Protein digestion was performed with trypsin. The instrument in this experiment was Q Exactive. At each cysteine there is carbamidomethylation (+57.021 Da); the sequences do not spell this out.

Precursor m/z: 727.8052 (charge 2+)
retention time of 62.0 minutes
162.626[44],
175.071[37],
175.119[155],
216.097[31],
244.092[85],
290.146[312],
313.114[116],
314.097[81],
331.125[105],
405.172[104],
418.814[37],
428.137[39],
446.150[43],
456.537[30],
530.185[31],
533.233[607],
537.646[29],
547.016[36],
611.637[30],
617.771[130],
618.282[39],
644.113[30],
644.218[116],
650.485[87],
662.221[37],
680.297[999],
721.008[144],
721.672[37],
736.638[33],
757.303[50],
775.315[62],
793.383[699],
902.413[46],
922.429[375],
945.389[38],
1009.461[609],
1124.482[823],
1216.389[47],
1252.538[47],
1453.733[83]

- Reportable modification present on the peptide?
  No, nothing to report.

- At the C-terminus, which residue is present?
  Arginine, written R.

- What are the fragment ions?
  175.119 [y1 +R] | 290.146 [y2 +D] | 405.172 [y3 +D] | 533.233 [y5 +GA] | 680.297 [y6 +F] | 793.383 [y7 +L] | 922.429 [y8 +E] | 1009.461 [y9 +S] | 1124.482 [y10 +D] | 1252.538 [y11 +Q] | 331.125 [b3 +DSQ] | 446.150 [b4 +D] | 662.221 [b6 +SE] | 775.315 [b7 +L] | 617.771 [y11-H2O++] | 313.114 [b3-H2O] | 314.097 [b3-NH3] | 428.137 [b4-H2O] | 644.218 [b6-H2O] | 757.303 [b7-H2O] | 175.071 [a2] | 216.097 [int SQ] | 244.092 [int QD]

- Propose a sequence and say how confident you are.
  DSQDSELFGADDR
Probability correct: 0.99
Could also be: none close

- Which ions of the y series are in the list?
  y1, y2, y3, y5, y6, y7, y8, y9, y10 and y11.

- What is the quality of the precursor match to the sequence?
  m/z (calc) = 727.8051; error = +0.1 ppm.

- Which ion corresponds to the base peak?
  The m/z 680.297 peak is y6, meaning the last 6 residues (FGADDR), charge 1+.